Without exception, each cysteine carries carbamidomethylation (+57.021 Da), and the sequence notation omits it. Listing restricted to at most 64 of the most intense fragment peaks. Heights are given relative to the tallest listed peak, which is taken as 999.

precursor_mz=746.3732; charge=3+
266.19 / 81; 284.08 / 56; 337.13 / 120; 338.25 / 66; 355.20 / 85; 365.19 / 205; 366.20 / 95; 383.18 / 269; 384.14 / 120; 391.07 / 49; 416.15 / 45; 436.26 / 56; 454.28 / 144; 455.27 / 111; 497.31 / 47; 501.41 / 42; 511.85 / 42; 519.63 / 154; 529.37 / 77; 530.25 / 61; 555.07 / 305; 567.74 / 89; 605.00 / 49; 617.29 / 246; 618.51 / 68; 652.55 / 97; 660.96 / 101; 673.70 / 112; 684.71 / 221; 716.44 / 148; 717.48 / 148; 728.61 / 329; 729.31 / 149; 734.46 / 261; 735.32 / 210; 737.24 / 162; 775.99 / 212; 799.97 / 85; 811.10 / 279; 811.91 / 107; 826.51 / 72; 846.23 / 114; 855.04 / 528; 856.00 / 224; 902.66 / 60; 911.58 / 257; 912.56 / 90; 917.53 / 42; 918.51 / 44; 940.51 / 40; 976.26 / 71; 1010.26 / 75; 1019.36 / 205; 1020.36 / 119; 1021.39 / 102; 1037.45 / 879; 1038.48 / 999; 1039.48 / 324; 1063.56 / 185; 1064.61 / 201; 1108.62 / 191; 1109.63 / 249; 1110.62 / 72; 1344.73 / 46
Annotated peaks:
617.29 → y(7)
716.44 → y(8) +V
917.53 → y(10) +NS
775.99 → y(15)++
855.04 → y(17)++ +SA
911.58 → y(18)++ +I
1019.36 → y(20)++ +SQ
529.37 → b(5)
660.96 → b(12)++
811.10 → b(15)++ +NSV
1037.45 → b(21)-H2O++ or b(21)-NH3++
Ranked matches:
1) LSSQISAGEEKW[Trp->Kynurenin]NSVSPASAGK	high, 85%
Modifications: oxidation to kynurenine on W12
Elemental formula: C94H153N27O36
Precursor mass error: +0.3 ppm
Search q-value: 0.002
Protein: Protein LYRIC (MTDH, Q86UE4)
Protein positions: 293-314
Protein's organism: Homo sapiens
Measured neutral mass: 2236.098 Da
Residues whose order the peaks leave open: L1-S2, S3-Q4, S6-A7, G8-W12, N13-S14, S16-K22

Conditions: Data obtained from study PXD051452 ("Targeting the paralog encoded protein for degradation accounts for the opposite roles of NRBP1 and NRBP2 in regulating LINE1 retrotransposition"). Sample source (organism): Homo sapiens. Recorded for this sample: strain: MCF-7; material: cells; extract: immunoprecipitate, in-gel trypsin digest. Digestion of the proteins employed trypsin. MS2 resolution: low (0.5 m/z tolerance).